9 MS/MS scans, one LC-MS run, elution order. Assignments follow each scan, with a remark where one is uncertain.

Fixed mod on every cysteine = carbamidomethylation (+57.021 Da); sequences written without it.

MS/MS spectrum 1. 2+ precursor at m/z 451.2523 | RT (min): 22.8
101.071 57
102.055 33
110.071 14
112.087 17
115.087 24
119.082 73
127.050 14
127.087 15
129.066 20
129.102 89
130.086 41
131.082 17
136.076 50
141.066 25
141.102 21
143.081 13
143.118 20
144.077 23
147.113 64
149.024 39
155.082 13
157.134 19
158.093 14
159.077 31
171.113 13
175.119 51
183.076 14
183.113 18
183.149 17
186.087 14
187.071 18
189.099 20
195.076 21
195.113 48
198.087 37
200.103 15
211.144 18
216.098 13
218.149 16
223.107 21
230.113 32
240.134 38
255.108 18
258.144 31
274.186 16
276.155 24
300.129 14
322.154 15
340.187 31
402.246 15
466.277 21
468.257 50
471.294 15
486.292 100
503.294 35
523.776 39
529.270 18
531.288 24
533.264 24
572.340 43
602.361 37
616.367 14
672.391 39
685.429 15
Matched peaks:
m/z 101.071: immonium Q
m/z 102.055: immonium E
m/z 129.102: y1-H2O
m/z 130.086: y1-NH3
m/z 147.113: y1
m/z 230.113: b2
m/z 258.144: y2-H2O
m/z 276.155: y2
m/z 486.292: y4
m/z 672.391: y6
Proposed peptide: TQSVPLEK
Chance of being right: 0.70
Observed mass: 900.490 Da

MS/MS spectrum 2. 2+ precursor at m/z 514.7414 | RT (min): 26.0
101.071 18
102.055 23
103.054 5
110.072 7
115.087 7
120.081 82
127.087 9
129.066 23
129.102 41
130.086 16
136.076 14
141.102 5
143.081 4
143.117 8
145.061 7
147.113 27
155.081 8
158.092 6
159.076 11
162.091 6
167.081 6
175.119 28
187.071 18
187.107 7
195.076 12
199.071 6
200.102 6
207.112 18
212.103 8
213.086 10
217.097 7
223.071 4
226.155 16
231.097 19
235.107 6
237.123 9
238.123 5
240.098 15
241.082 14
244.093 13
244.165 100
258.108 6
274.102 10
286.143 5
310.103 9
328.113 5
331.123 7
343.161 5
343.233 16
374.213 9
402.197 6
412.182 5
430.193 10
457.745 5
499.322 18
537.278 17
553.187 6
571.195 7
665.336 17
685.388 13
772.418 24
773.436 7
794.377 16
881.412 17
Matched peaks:
m/z 101.071: immonium Q
m/z 102.055: immonium E
m/z 120.081: immonium F
m/z 136.076: immonium Y
m/z 158.092: y1-NH3
m/z 175.119: y1
m/z 207.112: a2
m/z 217.097: b2-H2O
m/z 235.107: b2
m/z 374.213: y3
m/z 537.278: y4
m/z 665.336: y5
m/z 794.377: y6
m/z 881.412: y7
Proposed peptide: FSEQYAQR
Chance of being right: 0.95
Backbone bonds with an ion: 6 of 7 | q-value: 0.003 | From protein: Ferredoxin-thioredoxin reductase catalytic chain, chloroplastic (D9Q98_001978, A0A9D4TVY9) | Observed mass: 1027.468 Da
Probably mixed in: EQSGEGVVPK, charge 2, m/z 515.26; its peaks: y1 147.113, y2 244.165, b2 258.108, y3 343.233, y5 499.322, y7 685.388, y8 772.418

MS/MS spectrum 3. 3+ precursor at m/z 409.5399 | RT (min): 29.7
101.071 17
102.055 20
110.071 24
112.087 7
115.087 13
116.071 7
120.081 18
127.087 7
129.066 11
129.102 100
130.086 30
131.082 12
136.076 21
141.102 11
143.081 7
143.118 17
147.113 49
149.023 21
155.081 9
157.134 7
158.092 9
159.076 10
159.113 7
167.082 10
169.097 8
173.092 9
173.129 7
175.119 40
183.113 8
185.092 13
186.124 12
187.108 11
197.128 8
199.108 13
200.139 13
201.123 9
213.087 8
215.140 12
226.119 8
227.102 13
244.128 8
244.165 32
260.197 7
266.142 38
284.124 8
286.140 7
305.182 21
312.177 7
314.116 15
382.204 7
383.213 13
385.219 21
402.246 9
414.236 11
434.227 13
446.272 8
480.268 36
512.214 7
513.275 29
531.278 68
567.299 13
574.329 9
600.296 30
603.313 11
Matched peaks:
m/z 101.071: immonium Q
m/z 110.071: immonium H
m/z 112.087: immonium R-NH3
m/z 127.087: b2-NH3(2+)
m/z 158.092: y1-NH3
m/z 175.119: y1
m/z 312.177: y2
m/z 383.213: y3
m/z 385.219: b3
m/z 480.268: y4
m/z 513.275: b4
m/z 567.299: y5
Proposed peptide: RLDQM[+15.9949]SPAHR
Chance of being right: 0.98
Backbone bonds with an ion: 7 of 9 | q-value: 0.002 | From protein: Uncharacterized protein (D9Q98_010144, A0A9D4YWD8) | Observed mass: 1225.598 Da

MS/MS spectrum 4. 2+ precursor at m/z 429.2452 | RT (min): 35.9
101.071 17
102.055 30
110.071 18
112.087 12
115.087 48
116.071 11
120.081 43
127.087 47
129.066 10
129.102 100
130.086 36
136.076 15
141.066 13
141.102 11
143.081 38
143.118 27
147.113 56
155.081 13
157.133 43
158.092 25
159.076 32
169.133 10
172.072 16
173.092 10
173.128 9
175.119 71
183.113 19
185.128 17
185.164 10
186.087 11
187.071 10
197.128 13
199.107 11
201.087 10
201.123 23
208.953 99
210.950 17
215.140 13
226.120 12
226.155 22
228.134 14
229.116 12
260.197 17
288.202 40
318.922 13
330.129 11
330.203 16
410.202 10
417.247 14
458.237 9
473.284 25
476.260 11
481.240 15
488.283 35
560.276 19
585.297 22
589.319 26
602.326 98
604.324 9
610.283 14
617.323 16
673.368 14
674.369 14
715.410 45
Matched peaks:
m/z 102.055: immonium E
m/z 112.087: immonium R-NH3
m/z 115.087: a2
m/z 143.081: b2
m/z 158.092: y1-NH3
m/z 175.119: y1
m/z 288.202: y2
m/z 417.247: y3
m/z 488.283: y4
m/z 585.297: y5-NH3
m/z 602.326: y5
m/z 715.410: y6
Proposed peptide: AALNAELR
Chance of being right: 0.98
Backbone bonds with an ion: 6 of 7 | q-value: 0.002 | From protein: t-SNARE coiled-coil homology domain-containing protein (D9Q98_000648, A0A9D4TZN3) | Observed mass: 856.476 Da

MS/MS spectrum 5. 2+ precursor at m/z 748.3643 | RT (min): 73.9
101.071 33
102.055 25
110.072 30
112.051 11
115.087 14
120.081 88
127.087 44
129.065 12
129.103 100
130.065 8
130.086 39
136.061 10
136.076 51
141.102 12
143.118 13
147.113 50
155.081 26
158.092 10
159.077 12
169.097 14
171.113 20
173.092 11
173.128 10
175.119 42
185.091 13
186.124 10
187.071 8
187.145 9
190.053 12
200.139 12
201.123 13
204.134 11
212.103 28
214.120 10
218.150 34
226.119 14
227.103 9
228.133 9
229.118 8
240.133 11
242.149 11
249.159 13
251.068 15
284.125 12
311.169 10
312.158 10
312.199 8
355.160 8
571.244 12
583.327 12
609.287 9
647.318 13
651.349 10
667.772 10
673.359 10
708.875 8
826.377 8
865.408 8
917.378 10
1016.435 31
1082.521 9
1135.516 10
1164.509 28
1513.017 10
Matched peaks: none
Proposed peptide: unknown
Observed mass: 1494.714 Da

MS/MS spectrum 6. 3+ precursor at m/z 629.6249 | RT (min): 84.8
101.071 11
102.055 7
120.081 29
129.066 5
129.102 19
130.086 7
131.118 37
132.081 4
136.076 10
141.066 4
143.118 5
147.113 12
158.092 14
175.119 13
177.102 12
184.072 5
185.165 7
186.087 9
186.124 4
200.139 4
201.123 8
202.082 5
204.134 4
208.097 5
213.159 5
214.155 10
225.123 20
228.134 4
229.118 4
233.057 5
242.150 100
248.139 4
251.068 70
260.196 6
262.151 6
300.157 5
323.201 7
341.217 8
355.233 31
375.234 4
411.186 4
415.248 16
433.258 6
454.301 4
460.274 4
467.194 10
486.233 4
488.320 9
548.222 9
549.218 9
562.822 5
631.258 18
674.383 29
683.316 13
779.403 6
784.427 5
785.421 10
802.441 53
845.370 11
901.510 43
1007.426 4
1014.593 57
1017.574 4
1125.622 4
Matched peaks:
m/z 101.071: immonium Q
m/z 102.055: immonium E
m/z 120.081: immonium F
m/z 129.102: y1-H2O
m/z 130.086: y1-NH3
m/z 147.113: y1
m/z 158.092: a2
m/z 186.087: b2
m/z 260.196: y2
m/z 460.274: y4
m/z 486.233: b5
m/z 779.403: y7
Proposed peptide: NASNVEQAFM[+15.9949]TM[+15.9949]AAEIK
Chance of being right: 0.65
Observed mass: 1885.853 Da
Probably mixed in: LQLVQGELLSR, charge 2, m/z 628.37; its peaks: y1 175.119, b2 242.150, y2 262.151, b3 355.233, y3 375.234, b4 454.301, y4 488.320, y6 674.383, y7 802.441, y8 901.510, y9 1014.593

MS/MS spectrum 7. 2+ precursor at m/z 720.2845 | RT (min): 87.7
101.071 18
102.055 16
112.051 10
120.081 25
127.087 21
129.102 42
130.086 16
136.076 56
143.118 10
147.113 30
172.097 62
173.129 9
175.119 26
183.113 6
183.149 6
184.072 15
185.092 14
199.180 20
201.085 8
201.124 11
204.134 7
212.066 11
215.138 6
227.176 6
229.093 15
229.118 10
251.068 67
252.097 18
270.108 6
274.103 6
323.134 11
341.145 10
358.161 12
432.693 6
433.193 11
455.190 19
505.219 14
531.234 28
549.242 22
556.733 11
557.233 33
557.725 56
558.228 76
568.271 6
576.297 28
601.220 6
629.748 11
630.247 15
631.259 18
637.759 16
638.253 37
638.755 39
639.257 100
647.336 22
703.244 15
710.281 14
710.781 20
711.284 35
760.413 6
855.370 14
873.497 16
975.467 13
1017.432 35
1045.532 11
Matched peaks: none
Proposed peptide: no peptide assigned
Observed mass: 1438.554 Da

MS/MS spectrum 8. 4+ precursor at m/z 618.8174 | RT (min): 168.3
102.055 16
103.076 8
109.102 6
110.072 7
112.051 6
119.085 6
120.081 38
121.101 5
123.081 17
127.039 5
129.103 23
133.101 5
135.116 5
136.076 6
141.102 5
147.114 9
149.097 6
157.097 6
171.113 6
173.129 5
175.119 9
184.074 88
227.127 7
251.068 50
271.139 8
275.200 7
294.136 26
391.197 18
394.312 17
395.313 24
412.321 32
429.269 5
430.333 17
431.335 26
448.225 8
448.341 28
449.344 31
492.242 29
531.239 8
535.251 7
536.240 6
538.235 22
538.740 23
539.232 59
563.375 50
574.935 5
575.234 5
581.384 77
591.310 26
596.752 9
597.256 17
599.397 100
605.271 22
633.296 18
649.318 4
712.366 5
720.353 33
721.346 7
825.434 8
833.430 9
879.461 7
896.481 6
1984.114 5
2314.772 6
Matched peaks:
m/z 102.055: immonium E
m/z 129.103: a2
m/z 157.097: b2
m/z 175.119: y1
m/z 271.139: b3
m/z 391.197: y3
m/z 492.242: y4
m/z 591.310: y5
m/z 712.366: b8
m/z 720.353: y6
m/z 825.434: b9
m/z 833.430: y7
m/z 879.461: b10-NH3
m/z 896.481: b10
Proposed peptide: VGNVAAEALATAVDDELLEVTSER
Chance of being right: 0.90
Backbone bonds with an ion: 11 of 23 | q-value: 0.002 | From protein: Uncharacterized protein (D9Q98_008361, A0A9D4TGK5) | Observed mass: 2471.240 Da

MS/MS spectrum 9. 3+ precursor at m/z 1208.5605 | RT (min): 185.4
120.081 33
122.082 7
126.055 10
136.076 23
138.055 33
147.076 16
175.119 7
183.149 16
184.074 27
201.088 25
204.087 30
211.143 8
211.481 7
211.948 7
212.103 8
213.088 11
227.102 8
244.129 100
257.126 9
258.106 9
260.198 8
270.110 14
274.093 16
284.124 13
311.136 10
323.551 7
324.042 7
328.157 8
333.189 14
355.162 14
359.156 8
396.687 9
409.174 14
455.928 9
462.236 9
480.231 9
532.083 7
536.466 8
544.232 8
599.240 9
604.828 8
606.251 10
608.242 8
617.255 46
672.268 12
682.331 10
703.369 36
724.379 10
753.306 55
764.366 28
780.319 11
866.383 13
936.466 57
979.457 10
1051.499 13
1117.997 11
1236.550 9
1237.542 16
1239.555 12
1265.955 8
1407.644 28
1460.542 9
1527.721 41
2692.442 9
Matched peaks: none
Proposed peptide: no peptide assigned
Observed mass: 3622.660 Da

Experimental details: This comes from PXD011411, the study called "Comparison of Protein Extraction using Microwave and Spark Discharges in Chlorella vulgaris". The sample comes from Chlorella vulgaris. Sample details: material: whole cells; treatment: spark discharge; extract: pellet; time: directly processed. Proteolysis was carried out with trypsin. Tandem mass spectra were obtained on Q Exactive by means of HCD fragmentation.